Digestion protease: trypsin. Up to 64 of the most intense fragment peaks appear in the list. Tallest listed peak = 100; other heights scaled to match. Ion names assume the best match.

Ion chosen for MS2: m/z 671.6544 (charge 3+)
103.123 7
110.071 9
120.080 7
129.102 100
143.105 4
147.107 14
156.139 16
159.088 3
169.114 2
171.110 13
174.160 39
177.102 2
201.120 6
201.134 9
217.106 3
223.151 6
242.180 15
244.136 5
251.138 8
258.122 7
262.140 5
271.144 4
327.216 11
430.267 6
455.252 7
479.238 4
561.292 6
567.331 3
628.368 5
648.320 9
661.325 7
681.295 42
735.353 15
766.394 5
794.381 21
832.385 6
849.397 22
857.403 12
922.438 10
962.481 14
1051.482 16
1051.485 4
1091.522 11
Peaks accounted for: 262.140 = y2 +DK | 561.292 = y5 +GEL | 648.320 = y6 +S | 735.353 = y7 +S | 849.397 = y8 +N | 962.481 = y9 +L | 1091.522 = y10 +E | 479.238 = b5 | 681.295 = b7 +SD | 794.381 = b8 +L | 922.438 = b9 +Q | 1051.482 = b10 +E | 129.102 = y1-H2O | 110.071 = immonium H
Candidate: HIGGNSDLQELNSSGELDK (confidence 99%)
PTMs: none
Elemental formula: C82H133N25O34
Theoretical neutral mass: 2011.9447 Da
Intensity explained: 55%
Order taken from the database: H1-N5, S6-D7, G15-L17, D18-K19